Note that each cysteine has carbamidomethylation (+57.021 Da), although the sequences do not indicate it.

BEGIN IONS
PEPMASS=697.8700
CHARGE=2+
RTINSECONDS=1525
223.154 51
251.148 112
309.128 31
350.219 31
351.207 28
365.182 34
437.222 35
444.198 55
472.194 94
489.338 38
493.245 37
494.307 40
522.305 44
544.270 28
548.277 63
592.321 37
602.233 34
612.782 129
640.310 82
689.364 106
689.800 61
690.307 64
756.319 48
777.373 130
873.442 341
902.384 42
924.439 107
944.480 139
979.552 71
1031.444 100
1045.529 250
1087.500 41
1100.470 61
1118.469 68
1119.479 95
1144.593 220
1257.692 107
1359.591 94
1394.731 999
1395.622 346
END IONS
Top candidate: HLVTAPLDSSQAR
Match probability: 99%
Molecular formula: C59H99N19O20; Calculated monoisotopic mass: 1393.7314 Da; Explained intensity: 56%; Backbone bonds with an ion: 6 of 12; Observed mass: 1393.725 Da; Order not fixed by the main ion series: P6-D8, S9-R13
Labelled peaks:
548.277 → y(5)
873.442 → y(8)
437.222 → y(8)(2+)
944.480 → y(9)
1045.529 → y(10)
1144.593 → y(11)
1257.692 → y(12)
251.148 → b(2)
350.219 → b(3)
522.305 → b(5)
223.154 → a(2)
494.307 → a(5)
689.364 → precursor-NH3(2+)
1394.731 → precursor
Probable second peptide in the scan: GNHYFHFQSMK [z=2] - b(4) 472.194, y(4) 493.245, y(5) 640.310, b(6) 756.319, y(6) 777.373, y(7) 924.439, b(8) 1031.444, y(8) 1087.500

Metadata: The proteins underwent trypsin digestion. Recorded on timsTOF Pro.